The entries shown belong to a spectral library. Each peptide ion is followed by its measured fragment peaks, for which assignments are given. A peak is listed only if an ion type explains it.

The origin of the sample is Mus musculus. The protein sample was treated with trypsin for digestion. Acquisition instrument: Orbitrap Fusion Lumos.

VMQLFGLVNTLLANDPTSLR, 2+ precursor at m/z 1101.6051
101.071 (18) "immonium Q"
104.054 (3) "immonium M"
120.081 (5) "immonium F"
175.119 (14) "y1"
203.123 (10) "a2"
214.156 (4) "int(QL-CO)"
216.099 (2) "int(NT)"
231.117 (8) "b2"
242.152 (5) "int(QL)"
260.108 (12) "int(MQ)"
261.162 (4) "int(LF)"
270.183 (3) "int(GLV)"
271.182 (2) "y2-NH3"
318.183 (8) "int(LFG)"
358.210 (2) "y3-NH3"
359.176 (22) "b3"
373.192 (5) "int(MQL)"
375.237 (3) "y3"
389.218 (2) "int(QLF)"
444.269 (2) "a4"
472.261 (4) "b4"
555.327 (5) "y5-H2O"
556.311 (8) "y5-NH3"
573.338 (100) "y5"
688.365 (3) "y6"
802.411 (4) "y7"
873.450 (9) "y8"
986.528 (12) "y9"
1099.615 (7) "y10"
1200.663 (5) "y11"
1314.701 (16) "y12"
1413.784 (11) "y13"
1526.869 (3) "y14"
1583.873 (7) "y15"
1730.961 (2) "y16"
Posterior probability: 99%

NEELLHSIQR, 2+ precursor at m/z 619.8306
102.055 (25) "immonium E"
110.072 (56) "immonium H"
175.120 (25) "y1"
216.099 (28) "a2"
226.085 (16) "b2-H2O"
227.068 (10) "b2-NH3"
244.093 (77) "b2"
251.149 (15) "int(LH)"
303.179 (11) "y2"
320.680 (28) "y5++"
355.125 (9) "b3-H2O"
356.113 (11) "b3-NH3"
373.137 (46) "b3"
416.264 (10) "y3"
503.293 (70) "y4"
623.335 (13) "y5-NH3"
640.354 (100) "y5"
753.441 (55) "y6"
866.520 (39) "y7"
995.566 (19) "y8"
Posterior probability: 99%